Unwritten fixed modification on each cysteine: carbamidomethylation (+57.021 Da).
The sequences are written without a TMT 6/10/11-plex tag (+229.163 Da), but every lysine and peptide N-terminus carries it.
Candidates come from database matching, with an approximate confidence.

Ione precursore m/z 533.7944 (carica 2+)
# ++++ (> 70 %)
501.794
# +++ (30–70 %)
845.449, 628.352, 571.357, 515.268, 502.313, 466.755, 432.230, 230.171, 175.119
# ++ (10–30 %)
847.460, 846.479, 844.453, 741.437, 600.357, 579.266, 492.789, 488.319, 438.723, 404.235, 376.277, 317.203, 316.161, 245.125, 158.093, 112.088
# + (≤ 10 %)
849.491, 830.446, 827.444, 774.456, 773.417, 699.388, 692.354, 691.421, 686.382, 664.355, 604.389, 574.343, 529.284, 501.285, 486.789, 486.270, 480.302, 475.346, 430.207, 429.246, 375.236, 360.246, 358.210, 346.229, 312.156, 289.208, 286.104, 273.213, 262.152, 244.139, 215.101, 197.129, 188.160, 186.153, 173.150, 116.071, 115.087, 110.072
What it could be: {"SDM(+15.99)LLSR": "very high, 99%"}
Modifications: oxidation on M3; Intensity explained: 62%; Source protein: Protein NipSnap homolog 2 (Nipsnap2, O55126); Taxon: Mus musculus; Neutral mass: 1065.574 Da; Order not fixed by the main ion series: none
Ion assignments: 175.119: y1+ +R, 262.152: y2+ +S, 375.236: y3+ +L, 488.319: y4+ +L, 317.203: b1+ +S, 432.230: b2+ +D, 579.266: b3+ +M(+15.99), 692.354: b4+ +L, 158.093: y1-NH3+, 244.139: y2-H2O+, 245.125: y2-NH3+, 358.210: y3-NH3+, 571.357: y5-CH4SO+, 686.382: y6-CH4SO+, 515.268: b3-CH4SO+, 628.352: b4-CH4SO+, 741.437: b5-CH4SO+, 289.208: a1+, 404.235: a2+, 664.355: a4+, 501.794: p-CH4SO++, 112.088: imm(R-NH3), 230.171: tag ion

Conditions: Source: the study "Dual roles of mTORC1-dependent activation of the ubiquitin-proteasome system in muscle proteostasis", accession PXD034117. organism=Mus musculus. Conditions of this sample: material: skeletal muscle. Digestion was done with trypsin. Analysis was carried out on Q Exactive HF.